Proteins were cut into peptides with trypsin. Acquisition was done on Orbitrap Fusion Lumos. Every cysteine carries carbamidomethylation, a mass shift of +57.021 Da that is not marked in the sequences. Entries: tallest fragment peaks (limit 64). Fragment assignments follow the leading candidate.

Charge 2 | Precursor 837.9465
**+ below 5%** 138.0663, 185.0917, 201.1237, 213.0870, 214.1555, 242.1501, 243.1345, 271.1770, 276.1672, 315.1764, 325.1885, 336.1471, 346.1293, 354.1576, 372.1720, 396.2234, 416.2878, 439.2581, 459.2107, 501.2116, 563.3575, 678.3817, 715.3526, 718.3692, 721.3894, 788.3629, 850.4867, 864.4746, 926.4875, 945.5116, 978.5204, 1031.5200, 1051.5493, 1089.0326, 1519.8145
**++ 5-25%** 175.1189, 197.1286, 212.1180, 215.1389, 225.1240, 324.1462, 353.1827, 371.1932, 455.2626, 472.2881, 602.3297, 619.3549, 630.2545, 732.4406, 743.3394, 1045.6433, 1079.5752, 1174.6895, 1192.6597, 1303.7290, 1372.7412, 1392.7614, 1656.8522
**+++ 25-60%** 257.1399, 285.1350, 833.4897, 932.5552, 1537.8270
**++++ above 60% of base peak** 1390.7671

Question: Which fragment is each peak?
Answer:
175.12 → y1 +R
472.29 → y4 +PSI
619.35 → y5 +F
732.44 → y6 +L
833.49 → y7 +T
932.56 → y8 +V
1045.64 → y9 +L
1174.69 → y10 +E
1303.73 → y11 +E
1390.77 → y12 +S
1537.83 → y13 +F
285.14 → b2 +HF
372.17 → b3 +S
501.21 → b4 +E
630.25 → b5 +E
743.34 → b6 +L
271.18 → y2-NH3
455.26 → y4-NH3
602.33 → y5-NH3
1372.74 → y12-H2O
1519.81 → y13-H2O
354.16 → b3-H2O
257.14 → a2
185.09 → internal PS
197.13 → internal TL-H2O
201.12 → internal VT
215.14 → internal TL
225.12 → internal EL-H2O
243.13 → internal EL
459.21 → internal SEEL

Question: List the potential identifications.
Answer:
- HFSEELVTLFPSIR, 99%

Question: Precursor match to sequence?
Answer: Since the calculated m/z is 837.9461, the error works out to +0.4 ppm.

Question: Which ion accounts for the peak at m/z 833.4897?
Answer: m/z 833.4897: y7, the last 7 residues (TLFPSIR), charge 1+.

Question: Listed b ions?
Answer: b2, b3, b4, b5 and b6.